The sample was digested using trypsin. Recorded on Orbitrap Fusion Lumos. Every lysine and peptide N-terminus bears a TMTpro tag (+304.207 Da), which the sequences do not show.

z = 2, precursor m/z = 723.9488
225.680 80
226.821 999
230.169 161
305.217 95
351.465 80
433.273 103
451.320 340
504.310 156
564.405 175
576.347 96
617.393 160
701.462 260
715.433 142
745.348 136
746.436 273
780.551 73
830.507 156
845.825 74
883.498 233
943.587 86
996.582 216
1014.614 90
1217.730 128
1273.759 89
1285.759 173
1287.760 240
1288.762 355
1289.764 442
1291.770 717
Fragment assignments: {"y1": 451.320, "y2": 564.405, "y3": 701.462, "y4": 830.507, "y5": 943.587, "b1": 433.273, "b2": 504.310, "b3": 617.393, "b4": 746.436, "b5": 883.498, "b6": 996.582, "prec-NH3(2+)": 715.433, "intact tag": 305.217}
Possible identities:
#1 QAIEHIK: firm
Modifications: only the fixed ones; Chemical formula: C53[13C]14H113N13[15N]4O17; Calculated monoisotopic mass: 1445.8851 Da; Error: -1.4 ppm; Explained intensity: 38%; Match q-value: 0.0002